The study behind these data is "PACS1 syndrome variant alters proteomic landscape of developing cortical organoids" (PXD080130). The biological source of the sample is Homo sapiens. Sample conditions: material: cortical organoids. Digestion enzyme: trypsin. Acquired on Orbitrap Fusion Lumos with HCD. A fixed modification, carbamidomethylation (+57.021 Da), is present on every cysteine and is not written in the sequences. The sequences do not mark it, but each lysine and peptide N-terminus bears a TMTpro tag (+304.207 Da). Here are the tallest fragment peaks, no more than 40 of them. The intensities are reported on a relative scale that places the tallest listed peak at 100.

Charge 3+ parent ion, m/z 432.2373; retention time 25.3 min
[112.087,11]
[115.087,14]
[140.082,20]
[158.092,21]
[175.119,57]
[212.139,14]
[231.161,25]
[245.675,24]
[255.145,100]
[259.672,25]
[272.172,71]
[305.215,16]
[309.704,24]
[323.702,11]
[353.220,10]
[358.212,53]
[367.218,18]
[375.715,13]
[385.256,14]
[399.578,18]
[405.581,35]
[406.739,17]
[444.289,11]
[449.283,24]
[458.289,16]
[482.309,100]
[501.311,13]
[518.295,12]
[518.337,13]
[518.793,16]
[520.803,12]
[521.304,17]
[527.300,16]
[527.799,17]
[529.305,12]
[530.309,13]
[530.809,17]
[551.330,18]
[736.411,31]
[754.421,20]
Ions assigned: 175.119 y1 +R | 272.172 y2 +P | 385.256 y3 +L | 482.309 y4 +P | 231.161 b1(2+) +R | 518.337 b2 +G | 259.672 b2(2+) | 323.702 b3(2+) +Q | 158.092 y1-NH3 | 255.145 y2-NH3 | 551.330 y5-H3PO4 | 736.411 y7-H3PO4 | 501.311 b2-NH3 | 358.212 b4-H3PO4(2+) | 406.739 b5-H3PO4(2+) | 399.578 prec-H3PO4(3+) | 112.087 R-NH3 immonium | 305.215 whole tag
Proposed peptide: RGQS(+79.97)PLPR (prob. 0.95); alternatively GRAGS(+79.97)PLPR (prob. 0.05)
PTMs: phosphorylation on S4
Formula: C46[13C]7H93N16[15N]2O17P
Error: +1.7 ppm
Bond coverage: 7 of 7
Source protein: U6 snRNA phosphodiesterase 1 (USB1, Q9BQ65)
Residues: 33-40
Taxon: Homo sapiens
Precursor neutral mass: 1293.690 Da